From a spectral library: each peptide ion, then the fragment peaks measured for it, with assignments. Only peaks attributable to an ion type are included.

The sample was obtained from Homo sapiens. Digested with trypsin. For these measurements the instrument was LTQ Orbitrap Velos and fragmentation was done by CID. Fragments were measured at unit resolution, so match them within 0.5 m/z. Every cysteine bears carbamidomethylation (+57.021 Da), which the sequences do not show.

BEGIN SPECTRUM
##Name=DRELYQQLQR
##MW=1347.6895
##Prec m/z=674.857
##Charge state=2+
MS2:
m/z 1175.59 intensité 30 b9 M+1 | m/z 1174.60 intensité 44 b9 | m/z 1078.61 intensité 21 y8 M+1 | m/z 1077.57 intensité 37 y8 | m/z 1046.56 intensité 28 b8 | m/z 949.62 intensité 23 y7 M+1 |
m/z 948.58 intensité 33 y7 | m/z 933.47 intensité 28 b7 | m/z 835.51 intensité 36 y6 | m/z 805.37 intensité 21 b6 | m/z 666.17 intensité 266 p-H2O²⁺ | m/z 617.55 intensité 1000 y9²⁺ |
m/z 544.30 intensité 27 y4 | m/z 514.28 intensité 19 b4 | m/z 384.27 intensité 24 b3-NH3
END SPECTRUM
How sure: 99%